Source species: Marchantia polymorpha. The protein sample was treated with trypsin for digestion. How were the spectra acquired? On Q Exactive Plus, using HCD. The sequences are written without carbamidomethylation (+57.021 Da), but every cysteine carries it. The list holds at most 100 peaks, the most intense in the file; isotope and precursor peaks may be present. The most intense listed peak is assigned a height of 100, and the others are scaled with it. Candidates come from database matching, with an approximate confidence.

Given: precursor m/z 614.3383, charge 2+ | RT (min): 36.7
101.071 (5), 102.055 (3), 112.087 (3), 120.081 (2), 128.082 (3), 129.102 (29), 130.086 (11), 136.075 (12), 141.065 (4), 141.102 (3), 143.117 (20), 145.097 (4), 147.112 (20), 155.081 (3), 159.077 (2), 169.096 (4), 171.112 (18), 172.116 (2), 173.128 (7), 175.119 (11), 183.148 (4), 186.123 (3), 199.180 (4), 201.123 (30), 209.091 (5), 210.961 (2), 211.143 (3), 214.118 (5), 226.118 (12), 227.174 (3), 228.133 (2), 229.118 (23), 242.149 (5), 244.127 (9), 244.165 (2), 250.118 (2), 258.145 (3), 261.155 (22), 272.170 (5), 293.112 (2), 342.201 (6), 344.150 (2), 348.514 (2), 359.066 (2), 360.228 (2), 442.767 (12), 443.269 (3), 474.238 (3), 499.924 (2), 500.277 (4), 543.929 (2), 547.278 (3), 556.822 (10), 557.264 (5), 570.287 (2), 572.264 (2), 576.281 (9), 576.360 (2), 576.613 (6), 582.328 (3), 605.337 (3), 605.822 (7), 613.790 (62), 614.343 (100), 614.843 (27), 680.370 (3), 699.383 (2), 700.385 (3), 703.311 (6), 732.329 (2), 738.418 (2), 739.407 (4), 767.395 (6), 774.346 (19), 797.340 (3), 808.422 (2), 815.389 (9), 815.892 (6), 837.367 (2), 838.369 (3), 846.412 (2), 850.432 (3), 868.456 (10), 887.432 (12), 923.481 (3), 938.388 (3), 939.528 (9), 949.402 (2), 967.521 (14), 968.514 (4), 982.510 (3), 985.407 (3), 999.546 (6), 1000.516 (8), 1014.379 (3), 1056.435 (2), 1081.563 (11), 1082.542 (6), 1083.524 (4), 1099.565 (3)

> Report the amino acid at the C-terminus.
The residue is lysine (K).

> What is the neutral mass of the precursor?
Taking the proton mass 1.00728 off the m/z and then multiplying by 2 gives 1226.662 Da.

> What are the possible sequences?
#1 DLDGRPITVNK (prob. 0.99)

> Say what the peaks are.
112.087	R-NH3 immonium
129.102	y1-H2O
130.086	y1-NH3
147.112	y1
201.123	a2
229.118	b2
244.127	y2-NH3
261.155	y2
344.150	b3
360.228	y3
442.767	y8^2+
443.269	y8^2+ M+1
500.277	y9^2+
556.822	y10^2+
557.264	b5
605.337	parent-H2O^2+
605.822	parent-NH3^2+
739.407	a7
767.395	b7
850.432	b8-H2O
868.456	b8
939.528	a9
967.521	b9
982.510	y9-NH3
999.546	y9
1081.563	b10

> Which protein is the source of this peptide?
Uncharacterized protein (AXG93_1175s1590, A0A176VMH6), residues 116 to 126; it is shared, with other genes numbering 1.